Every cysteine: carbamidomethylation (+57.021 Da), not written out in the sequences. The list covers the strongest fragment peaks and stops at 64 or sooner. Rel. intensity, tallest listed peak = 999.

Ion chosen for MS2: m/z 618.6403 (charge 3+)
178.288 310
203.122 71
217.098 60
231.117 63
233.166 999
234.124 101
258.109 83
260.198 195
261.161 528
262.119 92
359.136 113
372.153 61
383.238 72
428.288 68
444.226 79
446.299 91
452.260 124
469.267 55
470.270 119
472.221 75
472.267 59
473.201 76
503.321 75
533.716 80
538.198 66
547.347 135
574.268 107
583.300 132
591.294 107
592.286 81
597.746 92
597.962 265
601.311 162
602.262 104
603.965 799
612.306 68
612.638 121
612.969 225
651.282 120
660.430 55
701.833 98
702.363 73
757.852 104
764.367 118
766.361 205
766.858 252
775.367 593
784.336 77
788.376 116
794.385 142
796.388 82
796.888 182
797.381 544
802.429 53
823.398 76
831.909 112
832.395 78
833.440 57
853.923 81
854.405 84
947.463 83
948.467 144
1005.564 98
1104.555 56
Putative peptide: FLFNNGYADQITSVLK, carrying an aluminium ion in place of three protons (+23.958 Da) at an undetermined site
P(correct): 40%
Runners-up: none found
Assigned peaks:
a2: 233.166
y2: 260.198
b2: 261.161
y4-H2O: 428.288
y4: 446.299
y5: 547.347
precursor-H2O+++: 612.638
precursor-NH3+++: 612.969
y6: 660.430
y14-H2O++: 788.376
y14++: 797.381
y15++: 853.923

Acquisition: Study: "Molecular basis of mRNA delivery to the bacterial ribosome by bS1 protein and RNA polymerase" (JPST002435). The specimen is from Escherichia coli. Whole-cell cross-linking of E. coli, RpoB pull-down, digestion, peptide size-exclusion chromatography fractionation; LC-MS/MS on Orbitrap Fusion Lumos. The protease here was trypsin. Spectra from Orbitrap Fusion Lumos, fragmentation method HCD.